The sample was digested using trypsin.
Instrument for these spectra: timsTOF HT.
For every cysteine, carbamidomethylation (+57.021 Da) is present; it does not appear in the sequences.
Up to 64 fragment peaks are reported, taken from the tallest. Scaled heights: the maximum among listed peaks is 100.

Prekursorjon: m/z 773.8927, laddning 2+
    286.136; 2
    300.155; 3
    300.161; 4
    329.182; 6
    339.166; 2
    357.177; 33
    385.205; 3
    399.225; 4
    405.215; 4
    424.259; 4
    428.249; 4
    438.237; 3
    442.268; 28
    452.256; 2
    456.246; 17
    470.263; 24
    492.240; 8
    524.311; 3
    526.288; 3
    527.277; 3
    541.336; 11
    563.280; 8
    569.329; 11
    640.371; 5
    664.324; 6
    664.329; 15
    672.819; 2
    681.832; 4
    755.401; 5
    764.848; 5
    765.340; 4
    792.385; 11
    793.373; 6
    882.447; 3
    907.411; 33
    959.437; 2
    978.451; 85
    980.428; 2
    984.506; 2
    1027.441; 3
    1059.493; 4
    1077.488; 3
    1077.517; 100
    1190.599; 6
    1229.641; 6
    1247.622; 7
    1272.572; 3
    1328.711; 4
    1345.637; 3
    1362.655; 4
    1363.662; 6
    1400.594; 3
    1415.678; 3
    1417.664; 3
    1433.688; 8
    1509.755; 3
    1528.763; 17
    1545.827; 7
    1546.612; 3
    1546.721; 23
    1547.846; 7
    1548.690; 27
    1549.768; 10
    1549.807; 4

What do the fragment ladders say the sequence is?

The precursor is at m/z 773.8927, its charge is 2+, and its neutral mass is 1545.771 Da.

y ladder from the C-terminus, baseline water + proton = 19.018:
y(n) 405.215: +386.197 = an unassigned stretch
y(n) 492.240: +87.025 = S
y(n) 563.280: +71.040 = A
y(n) 664.324: +101.044 = T
y(n) 792.385: +128.061 = Q
y(n) 907.411: +115.026 = D
y(n) 978.451: +71.040 = A
y(n) 1077.517: +99.066 = V
y(n) 1190.599: +113.082 = L/I
y(n) 1247.622: +57.023 = G
y(n) 1362.655: +115.033 = a mass that would fit D
y(n) 1433.688: +71.033 = A
How far from the last y ion to MH+? 113.09 = L/I

For the b series, read from the N-terminus and start from a proton (1.007):
b(n) 300.155: +299.148 = a gap, perhaps L/I + W
b(n) 357.177: +57.022 = G
b(n) 470.263: +113.086 = L/I
b(n) 569.329: +99.066 = V
b(n) 640.371: +71.042 = A
b(n) 755.401: +115.030 = D
b(n) 984.506: +229.105 = a gap, perhaps Q + T

Sequence with mass gaps: LA{115.033}GLVADQTAS{386.197}. Each L may be isoleucine.

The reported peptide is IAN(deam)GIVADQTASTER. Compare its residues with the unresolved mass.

The gap of 115.033 is N(deam), calculated 115.027.
The gap of 386.197 is TER, calculated 386.191.
Calculated mass 1545.763 Da; observed 1545.771 Da.

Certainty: 99%
Peaks accounted for: b3 = 300.16 | a4 = 329.18 | b4-H2O = 339.17 | b4 = 357.18 | int N(deam)GIV = 385.21 | int IVAD = 399.23 | y3 = 405.22 | a5 = 442.27 | b5-H2O = 452.26 | b5 = 470.26 | y4 = 492.24 | a6 = 541.34 | y5 = 563.28 | b6 = 569.33 | b7 = 640.37 | y6 = 664.32 | y13-H2O^2+ = 672.82 | y13^2+ = 681.83 | b8 = 755.40 | y7 = 792.39 | y8 = 907.41 | y9 = 978.45 | b10 = 984.51 | y10-H2O = 1059.49 | y10 = 1077.52 | y11 = 1190.60 | y12 = 1247.62 | y13-NH3 = 1345.64 | y13 = 1362.66 | y13 13C = 1363.66 | y14-H2O = 1415.68 | y14 = 1433.69